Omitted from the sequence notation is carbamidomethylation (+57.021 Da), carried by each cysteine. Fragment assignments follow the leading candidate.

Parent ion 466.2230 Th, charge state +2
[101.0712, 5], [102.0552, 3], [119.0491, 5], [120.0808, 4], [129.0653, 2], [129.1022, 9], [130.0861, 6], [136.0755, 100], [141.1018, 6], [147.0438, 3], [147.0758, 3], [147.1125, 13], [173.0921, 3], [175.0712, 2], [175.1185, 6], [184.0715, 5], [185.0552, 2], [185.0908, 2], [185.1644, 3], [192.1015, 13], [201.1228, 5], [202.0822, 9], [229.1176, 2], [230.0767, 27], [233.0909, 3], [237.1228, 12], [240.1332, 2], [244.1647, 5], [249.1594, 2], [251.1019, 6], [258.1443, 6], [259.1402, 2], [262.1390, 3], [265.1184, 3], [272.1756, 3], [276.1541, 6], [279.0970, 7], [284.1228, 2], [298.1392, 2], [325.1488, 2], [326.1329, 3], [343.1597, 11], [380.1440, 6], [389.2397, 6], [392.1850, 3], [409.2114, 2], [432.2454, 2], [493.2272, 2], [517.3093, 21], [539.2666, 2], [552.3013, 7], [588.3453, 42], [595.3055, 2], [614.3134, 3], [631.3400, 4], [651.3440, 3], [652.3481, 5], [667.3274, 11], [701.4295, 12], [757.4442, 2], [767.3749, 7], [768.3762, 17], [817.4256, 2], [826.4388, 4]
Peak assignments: y1 +K = 147.11 | y2 +E = 276.15 | y3 +L = 389.24 | y4 +Y = 552.30 | y5 +D = 667.33 | y6 +T = 768.38 | b2 +YT = 265.12 | b3 +D = 380.14 | y1-H2O = 129.10 | y1-NH3 = 130.09 | y2-H2O = 258.14 | a2 = 237.12 | internal-DY-CO = 251.10 | internal-DY = 279.10 | internal-TDYL = 493.23 | immonium E = 102.06 | immonium Y = 136.08
Sequences that fit: {"YTDYLEK": "very high"}
Modifications: none
Chemical formula: C43H62N8O15
Theoretical neutral mass: 930.4335 Da
Precursor mass error: -2.2 ppm
Bond coverage: 6 of 6
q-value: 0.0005
Neutral mass: 930.431 Da
Order not fixed by the main ion series: none

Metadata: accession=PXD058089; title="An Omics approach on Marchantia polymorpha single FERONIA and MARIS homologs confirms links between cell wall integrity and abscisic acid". The biological material was derived from Marchantia polymorpha. Conditions of this sample: run type: fraction series; material: thallus with rhizoids; pooled conditions: Tak-1, Tak-2, Mpfer-1, Mpmri-1; extract: strong cation exchange fractionation; fraction: SCX fraction 5. Proteins were digested with trypsin. Instrument = Q Exactive Plus; fragmentation = HCD.